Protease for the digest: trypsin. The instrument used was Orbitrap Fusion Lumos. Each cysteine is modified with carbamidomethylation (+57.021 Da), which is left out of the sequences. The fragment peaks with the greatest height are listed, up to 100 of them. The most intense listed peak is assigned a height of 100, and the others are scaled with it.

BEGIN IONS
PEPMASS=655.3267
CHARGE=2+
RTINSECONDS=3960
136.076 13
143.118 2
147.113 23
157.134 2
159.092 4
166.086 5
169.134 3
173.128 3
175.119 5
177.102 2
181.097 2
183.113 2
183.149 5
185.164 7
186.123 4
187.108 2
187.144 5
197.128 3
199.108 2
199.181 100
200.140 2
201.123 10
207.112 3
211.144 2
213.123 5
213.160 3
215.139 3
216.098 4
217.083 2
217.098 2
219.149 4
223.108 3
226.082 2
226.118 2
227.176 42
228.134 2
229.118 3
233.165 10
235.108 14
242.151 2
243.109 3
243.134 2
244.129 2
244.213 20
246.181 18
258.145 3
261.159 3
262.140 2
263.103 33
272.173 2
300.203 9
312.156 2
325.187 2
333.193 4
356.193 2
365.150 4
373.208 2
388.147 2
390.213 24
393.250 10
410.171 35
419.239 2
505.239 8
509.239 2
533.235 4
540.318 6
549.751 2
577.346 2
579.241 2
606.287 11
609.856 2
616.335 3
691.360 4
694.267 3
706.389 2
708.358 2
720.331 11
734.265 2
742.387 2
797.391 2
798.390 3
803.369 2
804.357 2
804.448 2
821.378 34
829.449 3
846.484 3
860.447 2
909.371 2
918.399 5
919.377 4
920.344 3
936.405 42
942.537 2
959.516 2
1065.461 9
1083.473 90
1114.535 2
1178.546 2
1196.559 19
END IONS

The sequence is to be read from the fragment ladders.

The precursor at m/z 655.3267, charge 2+, has a neutral mass of 1308.639 Da.

y series, read from the C-terminus, starting from water plus a proton (19.018):
y1 147.113: +128.095 = K
y2 333.193: +186.080 = W
y3 390.213: +57.020 = G
y4 505.239: +115.026 = D
y5 606.287: +101.048 = T
y6 720.331: +114.044 = N
y7 821.378: +101.047 = T
y8 936.405: +115.027 = D
y9 1083.473: +147.068 = F
y10 1196.559: +113.086 = L/I
What remains between the final y ion and the whole peptide (MH+)? 113.09 = L/I

The assignment is ILFDTNTDGWK, and calculation gives its mass as 1308.635 Da. Caveat: nothing in these steps tells L from I.

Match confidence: 99%
Peaks accounted for:
199.181 a(2)
1083.473 y(9)
936.405 y(8)
227.176 b(2)
821.378 y(7)
263.103 FD internal
390.213 y(3)
147.113 y(1)
1196.559 y(10)
235.108 FD-CO internal
606.287 y(5)
720.331 y(6)
233.165 LF-CO internal
1065.461 y(9)-H2O
505.239 y(4)
918.399 y(8)-H2O
333.193 y(2)
159.092 immonium W
919.377 y(8)-NH3
216.098 TN internal
533.235 y(9)-H2O^2
261.159 LF internal
803.369 y(7)-H2O
388.147 NTDG internal
804.357 y(7)-NH3
1178.546 y(10)-H2O
217.083 DT internal